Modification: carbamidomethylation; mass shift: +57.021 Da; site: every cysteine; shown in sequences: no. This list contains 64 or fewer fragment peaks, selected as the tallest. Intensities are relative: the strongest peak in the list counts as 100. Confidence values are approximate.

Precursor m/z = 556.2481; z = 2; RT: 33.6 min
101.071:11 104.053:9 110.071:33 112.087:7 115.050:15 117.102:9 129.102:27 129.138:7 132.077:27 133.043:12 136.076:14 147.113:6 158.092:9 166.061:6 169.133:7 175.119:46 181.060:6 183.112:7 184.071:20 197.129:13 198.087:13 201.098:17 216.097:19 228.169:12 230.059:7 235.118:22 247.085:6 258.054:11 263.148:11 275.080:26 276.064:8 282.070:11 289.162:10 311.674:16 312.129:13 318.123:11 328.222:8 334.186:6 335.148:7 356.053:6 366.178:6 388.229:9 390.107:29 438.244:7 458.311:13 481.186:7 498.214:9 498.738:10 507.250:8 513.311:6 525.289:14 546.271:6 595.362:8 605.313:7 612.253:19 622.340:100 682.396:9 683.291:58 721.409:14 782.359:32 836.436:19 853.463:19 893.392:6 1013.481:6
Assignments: 175.119 -> y(1) +R | 335.148 -> y(2) +C | 498.214 -> y(3) +Y | 612.253 -> y(4) +N | 683.291 -> y(5) +A | 782.359 -> y(6) +V | 115.050 -> b(2) +GG | 158.092 -> y(1)-NH3 | 318.123 -> y(2)-NH3 | 481.186 -> y(3)-NH3 | 893.392 -> y(7)-NH3 | 184.071 -> b(3)-H2O | 312.129 -> b(4)-H2O | 101.071 -> imm Q | 112.087 -> imm R-NH3 | 133.043 -> imm C(cam) | 136.076 -> imm Y
Match: GGSQVANYCR
P(correct): 90%
Mods: only the fixed ones; Mass error: -5.4 ppm; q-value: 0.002; Observed mass: 1110.482 Da; Cleavage: one end was not made by the enzyme; Residues whose order the peaks leave open: S3-Q4

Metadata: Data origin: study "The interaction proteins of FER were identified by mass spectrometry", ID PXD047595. Derived from Arabidopsis thaliana. Digestion of the proteins employed trypsin. Instrument: Q Exactive Plus (fragmentation by HCD).